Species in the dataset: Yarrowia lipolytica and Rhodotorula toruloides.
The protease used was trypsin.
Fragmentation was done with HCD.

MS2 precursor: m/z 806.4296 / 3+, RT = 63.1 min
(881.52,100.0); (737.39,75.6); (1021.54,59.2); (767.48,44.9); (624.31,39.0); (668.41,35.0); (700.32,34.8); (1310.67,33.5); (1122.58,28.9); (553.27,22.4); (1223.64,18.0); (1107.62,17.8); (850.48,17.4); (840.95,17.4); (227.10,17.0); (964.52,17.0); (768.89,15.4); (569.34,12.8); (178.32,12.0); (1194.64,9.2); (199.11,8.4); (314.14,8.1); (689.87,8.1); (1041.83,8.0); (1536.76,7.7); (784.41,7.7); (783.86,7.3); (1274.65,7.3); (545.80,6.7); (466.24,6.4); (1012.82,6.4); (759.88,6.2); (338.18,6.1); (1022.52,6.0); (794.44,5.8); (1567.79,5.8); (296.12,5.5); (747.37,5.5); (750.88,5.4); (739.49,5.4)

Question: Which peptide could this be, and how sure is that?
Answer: VREALVVNPESTTGNILASQYR - very strong, 99%

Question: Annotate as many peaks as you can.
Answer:
338.18	y2
466.24	y3
553.27	y4
624.31	y5
737.39	y6
850.48	y7
964.52	y8
1021.54	y9
1122.58	y10
1223.64	y11
1310.67	y12
1536.76	y14
768.89	y14++
569.34	b5
668.41	b6
767.48	b7
881.52	b8
1107.62	b10
1194.64	b11
784.41	b15++
840.95	b16++
759.88	y14-H2O++
545.80	b10-NH3++
689.87	b13-H2O++
199.11	int. PE-CO
227.10	int. PE
296.12	int. PES-H2O
314.14	int. PES

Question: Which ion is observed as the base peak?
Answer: It is b8 at m/z 881.52: the first 8 residues (VREALVVN), charge 1+.

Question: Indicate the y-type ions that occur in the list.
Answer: y2, y3, y4, y5, y6, y7, y8, y9, y10, y11, y12 and y14.

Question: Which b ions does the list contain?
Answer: b5, b6, b7, b8, b10, b11, b15 and b16.

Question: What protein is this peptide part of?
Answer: RHTO0S06e10110g1_1 (RHTO0S_06e10110g, A0A061AWU6, Rhodotorula toruloides), residues 34 to 55; number of other genes with the same peptide: 1.